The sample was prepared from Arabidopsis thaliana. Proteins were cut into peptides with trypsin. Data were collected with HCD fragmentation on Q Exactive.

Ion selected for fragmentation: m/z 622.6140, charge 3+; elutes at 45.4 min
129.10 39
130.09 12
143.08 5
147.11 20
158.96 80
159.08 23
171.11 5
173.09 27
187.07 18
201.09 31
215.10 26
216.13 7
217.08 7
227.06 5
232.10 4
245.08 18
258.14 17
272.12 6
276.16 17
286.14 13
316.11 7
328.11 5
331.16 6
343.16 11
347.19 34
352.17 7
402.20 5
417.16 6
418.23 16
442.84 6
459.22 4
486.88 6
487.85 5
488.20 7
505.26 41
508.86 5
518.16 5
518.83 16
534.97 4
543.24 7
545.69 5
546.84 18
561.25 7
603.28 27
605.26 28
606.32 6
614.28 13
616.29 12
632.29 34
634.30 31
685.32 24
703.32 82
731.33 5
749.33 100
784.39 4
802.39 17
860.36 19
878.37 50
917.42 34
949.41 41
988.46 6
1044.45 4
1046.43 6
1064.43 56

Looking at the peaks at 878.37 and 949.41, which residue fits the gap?
A difference of 71.04 is observed; it matches alanine (A), residue mass 71.04.

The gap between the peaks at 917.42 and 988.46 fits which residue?
With a residue mass of 71.04, alanine (A) matches the gap of 71.04.

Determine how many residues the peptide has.
A total of 18 residues.

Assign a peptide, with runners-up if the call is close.
SKDTEAAVDAEDESAAEK
Certainty: 99%
Other contenders: n/a

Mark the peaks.
147.11 is y1, 276.16 is y2, 347.19 is y3, 418.23 is y4, 505.26 is y5, 634.30 is y6, 749.33 is y7, 878.37 is y8, 949.41 is y9, 1064.43 is y10, 216.13 is b2, 331.16 is b3, 561.25 is b5, 632.29 is b6, 703.32 is b7, 352.17 is b7²⁺, 802.39 is b8, 917.42 is b9, 459.22 is b9²⁺, 988.46 is b10, 860.36 is b17²⁺, 129.10 is y1-H2O, 130.09 is y1-NH3, 258.14 is y2-H2O, 616.29 is y6-H2O, 1046.43 is y10-H2O, 543.24 is b5-H2O, 272.12 is b5-H2O²⁺, 614.28 is b6-H2O, 685.32 is b7-H2O, 343.16 is b7-H2O²⁺, 784.39 is b8-H2O, 143.08 is int AA, 159.08 is int SA, 171.11 is int AV, 173.09 is int EA-CO, 187.07 is int DA, 201.09 is int EA, 215.10 is int VD, 217.08 is int DT, 227.06 is int ED-H2O, 245.08 is int ED, 286.14 is int AVD, 316.11 is int DAE, 417.16 is int DTEA

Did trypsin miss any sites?
1; cleavage was missed after K2.

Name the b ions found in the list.
b2, b3, b5, b6, b7, b8, b9, b10 and b17.

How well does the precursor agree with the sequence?
That is an error of +1.5 ppm, since the calculated m/z is 622.6131.